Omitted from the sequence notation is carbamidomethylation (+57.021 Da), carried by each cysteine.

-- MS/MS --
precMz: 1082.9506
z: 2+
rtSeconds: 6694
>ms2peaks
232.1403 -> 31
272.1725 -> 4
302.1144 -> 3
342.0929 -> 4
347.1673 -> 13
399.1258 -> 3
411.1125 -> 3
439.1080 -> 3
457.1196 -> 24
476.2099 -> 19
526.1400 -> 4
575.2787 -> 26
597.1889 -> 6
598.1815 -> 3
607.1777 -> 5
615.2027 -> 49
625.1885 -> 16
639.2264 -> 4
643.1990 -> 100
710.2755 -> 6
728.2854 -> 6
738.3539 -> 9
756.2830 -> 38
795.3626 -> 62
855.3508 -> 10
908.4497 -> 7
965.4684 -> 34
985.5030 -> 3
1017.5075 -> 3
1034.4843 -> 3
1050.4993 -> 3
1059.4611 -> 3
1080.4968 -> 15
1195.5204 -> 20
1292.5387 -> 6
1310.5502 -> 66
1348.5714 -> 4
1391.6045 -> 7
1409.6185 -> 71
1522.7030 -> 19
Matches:
1. [Gln->pyro-Glu]-QDDDWIVDDDGIGYVEDGR 0.99
PTMs: cyclisation to pyroglutamate on the N-terminus
Theoretical neutral mass: 2163.8869 Da
Share of listed intensity explained: 91%
Source protein: DNA polymerase alpha catalytic subunit (POLA1, P09884)
Residues: 74-92
Organism: Homo sapiens
Precursor neutral mass: 2163.887 Da
Order not shown by the fragments: Q1-D3, G13-Y14, G18-R19
Explained peaks:
y_2: 232.1403
internal DW: 302.1144
b_3: 342.0929
y_3: 347.1673
b_4-H2O: 439.1080
b_4: 457.1196
y_4: 476.2099
y_5: 575.2787
a_5: 615.2027
b_5-H2O: 625.1885
b_5: 643.1990
a_6: 728.2854
b_6: 756.2830
y_7: 795.3626
b_7: 855.3508
y_8: 908.4497
y_9: 965.4684
y_10: 1080.4968
y_11: 1195.5204
y_12-H2O: 1292.5387
y_12: 1310.5502
y_13-H2O: 1391.6045
y_13: 1409.6185
y_14: 1522.7030

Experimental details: The sample analysed here came from Homo sapiens. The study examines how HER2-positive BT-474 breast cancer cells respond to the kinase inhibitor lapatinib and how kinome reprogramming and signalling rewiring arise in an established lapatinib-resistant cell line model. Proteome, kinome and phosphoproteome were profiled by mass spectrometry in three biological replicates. Digestion: trypsin. Fragmentation was carried out by HCD.